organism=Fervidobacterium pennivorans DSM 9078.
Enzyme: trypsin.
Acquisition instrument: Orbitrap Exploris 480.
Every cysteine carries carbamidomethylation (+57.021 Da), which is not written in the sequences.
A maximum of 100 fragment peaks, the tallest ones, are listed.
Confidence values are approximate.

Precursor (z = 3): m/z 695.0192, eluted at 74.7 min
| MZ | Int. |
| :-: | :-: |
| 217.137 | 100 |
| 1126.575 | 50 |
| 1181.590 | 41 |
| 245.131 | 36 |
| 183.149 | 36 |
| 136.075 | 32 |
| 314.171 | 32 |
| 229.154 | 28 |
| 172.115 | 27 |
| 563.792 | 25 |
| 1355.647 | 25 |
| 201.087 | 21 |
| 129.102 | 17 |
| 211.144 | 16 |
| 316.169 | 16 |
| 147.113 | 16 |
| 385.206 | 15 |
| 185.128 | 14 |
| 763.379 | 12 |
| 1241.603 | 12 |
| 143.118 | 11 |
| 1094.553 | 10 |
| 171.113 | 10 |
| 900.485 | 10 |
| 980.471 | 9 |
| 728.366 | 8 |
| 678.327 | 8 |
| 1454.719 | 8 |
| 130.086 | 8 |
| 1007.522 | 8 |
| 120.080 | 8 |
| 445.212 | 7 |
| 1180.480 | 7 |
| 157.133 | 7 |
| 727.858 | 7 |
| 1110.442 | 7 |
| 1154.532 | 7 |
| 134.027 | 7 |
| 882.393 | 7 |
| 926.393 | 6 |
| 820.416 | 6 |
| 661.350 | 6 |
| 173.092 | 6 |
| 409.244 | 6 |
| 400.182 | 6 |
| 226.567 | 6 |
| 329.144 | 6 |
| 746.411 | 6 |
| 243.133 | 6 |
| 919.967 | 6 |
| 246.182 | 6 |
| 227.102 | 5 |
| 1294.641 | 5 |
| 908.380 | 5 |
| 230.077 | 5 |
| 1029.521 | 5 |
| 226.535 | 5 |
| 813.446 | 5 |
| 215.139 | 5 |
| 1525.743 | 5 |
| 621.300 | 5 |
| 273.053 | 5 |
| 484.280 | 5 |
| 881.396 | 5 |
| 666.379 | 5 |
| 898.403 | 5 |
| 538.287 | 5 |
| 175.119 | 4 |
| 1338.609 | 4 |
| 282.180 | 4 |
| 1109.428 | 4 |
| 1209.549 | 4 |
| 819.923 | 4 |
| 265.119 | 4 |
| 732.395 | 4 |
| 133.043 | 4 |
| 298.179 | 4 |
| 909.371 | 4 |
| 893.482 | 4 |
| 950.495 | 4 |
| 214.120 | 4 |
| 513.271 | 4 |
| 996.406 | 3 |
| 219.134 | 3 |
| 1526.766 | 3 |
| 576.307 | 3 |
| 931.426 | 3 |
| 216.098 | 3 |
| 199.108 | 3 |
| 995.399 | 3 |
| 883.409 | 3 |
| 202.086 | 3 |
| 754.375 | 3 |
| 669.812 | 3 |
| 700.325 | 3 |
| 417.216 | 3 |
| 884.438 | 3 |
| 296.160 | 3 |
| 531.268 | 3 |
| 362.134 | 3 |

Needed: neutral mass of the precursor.
2082.036 Da = 3 × (m/z − 1.00728).

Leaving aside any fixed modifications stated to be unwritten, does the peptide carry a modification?
No.

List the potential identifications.
MLAELAVNDPESFKEYVK
How sure: 99%
Other possibilities: nothing close

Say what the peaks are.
{"imm. F": 120.08, "y1-H2O": 129.10, "y1-NH3": 130.09, "imm. Y": 136.08, "internal-AV-CO": 143.12, "y1": 147.11, "internal-LA-CO": 157.13, "internal-AV": 171.11, "internal-AE-CO": 173.09, "internal-LA": 185.13, "internal-PE-CO": 199.11, "internal-AE": 201.09, "internal-VN": 214.12, "internal-EL-CO": 215.14, "a2": 217.14, "internal-PE": 227.10, "y2-NH3": 229.15, "internal-ND": 230.08, "internal-EL": 243.13, "b2": 245.13, "y2": 246.18, "internal-LAE-H2O": 296.16, "internal-LAE": 314.17, "b3": 316.17, "internal-VND": 329.14, "internal-AELA": 385.21, "internal-AVND": 400.18, "y3": 409.24, "a4": 417.22, "b4": 445.21, "y4": 538.29, "y9++": 563.79, "y10++": 621.30, "y5": 666.38, "y11-NH3++": 669.81, "y11++": 678.33, "y12++": 727.86, "y12++ isotope": 728.37, "y13-H2O++": 754.38, "y13++": 763.38, "y6": 813.45, "y14++": 819.92, "y15++": 884.44, "y7": 900.49, "y16++": 919.97, "y8": 1029.52, "y9": 1126.58, "y10": 1241.60, "y11-NH3": 1338.61, "y11": 1355.65, "y12": 1454.72, "y13": 1525.74}

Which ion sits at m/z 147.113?
m/z 147.113 is y1: the last residue (K), charge 1+.

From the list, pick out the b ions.
b2, b3 and b4.

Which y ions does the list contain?
y1, y2, y3, y4, y5, y6, y7, y8, y9, y10, y11, y12, y13, y14, y15 and y16.

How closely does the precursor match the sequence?
The calculated value is m/z 695.0187, and the resulting error is +0.7 ppm.